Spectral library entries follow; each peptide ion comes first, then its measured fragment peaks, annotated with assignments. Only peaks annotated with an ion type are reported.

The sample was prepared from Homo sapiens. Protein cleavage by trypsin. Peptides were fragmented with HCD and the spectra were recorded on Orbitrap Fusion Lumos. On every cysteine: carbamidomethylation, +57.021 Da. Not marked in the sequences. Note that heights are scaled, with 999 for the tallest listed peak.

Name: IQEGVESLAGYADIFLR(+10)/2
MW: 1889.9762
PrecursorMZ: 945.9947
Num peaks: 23
185.126 128 y1
225.122 103 b2-NH3
242.149 334 b2
258.108 117 int. QE
286.139 101 int. EGV
371.192 120 b3
414.198 87 int. QEGV
428.212 94 b4
445.280 114 y3
558.364 358 y4
673.391 96 y5
744.428 152 y6
907.493 182 y7
964.514 869 y8
1035.552 999 y9
1148.634 361 y10
1235.668 738 y11
1346.686 132 y12-H2O
1364.712 770 y12
1463.776 151 y13
1520.803 381 y14
1631.838 87 y15-H2O
1649.846 444 y15
P(correct): 0.99

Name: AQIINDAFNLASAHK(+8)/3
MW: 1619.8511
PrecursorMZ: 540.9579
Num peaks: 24
120.081 518 imm. F
183.077 427 b2-NH3
199.181 566 int. II-CO
200.104 999 b2
227.176 189 int. II
228.135 201 int. IN
230.079 176 int. ND
292.188 204 y2
301.116 141 int. NDA
313.189 222 b3
343.164 142 int. IND
446.243 204 int. AFNL
450.260 312 y4
521.298 536 y5
598.306 357 y11^2
634.383 291 y6
654.852 191 y12^2
655.350 329 b6
748.429 584 y7
855.449 217 b8-H2O
895.501 528 y8
966.538 212 y9
1081.571 282 y10
1195.615 492 y11
P(correct): 0.99

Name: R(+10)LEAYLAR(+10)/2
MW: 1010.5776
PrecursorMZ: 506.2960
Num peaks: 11
136.075 237 imm. Y
185.127 506 y1
314.169 111 int. LEA
497.287 999 prec-H2O^2
603.349 121 y5
643.345 265 b5
732.395 159 y6
756.435 212 b6
799.467 127 a7
827.466 259 b7
845.481 275 y7
P(correct): 0.99

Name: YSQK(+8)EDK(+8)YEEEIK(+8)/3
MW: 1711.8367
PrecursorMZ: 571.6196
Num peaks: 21
136.075 999 imm. Y
137.116 298 y1-H2O
155.127 200 y1
223.108 182 a2
243.135 72 int. EI
251.102 100 b2
268.211 275 y2
517.269 77 y12^3
526.296 89 y4
565.618 74 prec-H2O^3
655.340 190 y5
667.851 202 y10^2
722.871 88 y11-H2O^2
723.357 246 y11-NH3^2
731.881 78 y11^2
732.386 103 y11^2 M+1
766.384 65 y12-H2O^2
775.396 419 y12^2
818.405 249 y6
895.453 67 b7
1198.585 94 y9
P(correct): 0.99

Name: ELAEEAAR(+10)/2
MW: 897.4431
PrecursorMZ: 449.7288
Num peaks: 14
173.092 158 int. AE-CO
185.127 219 y1
201.087 220 int. AE
215.139 658 a2
225.123 95 b2-H2O
243.134 112 b2
256.164 118 y2
296.160 62 b3-H2O
327.202 304 y3
438.234 95 y4-H2O
456.245 570 y4
567.278 184 y5-H2O
585.288 539 y5
656.325 999 y6
P(correct): 0.99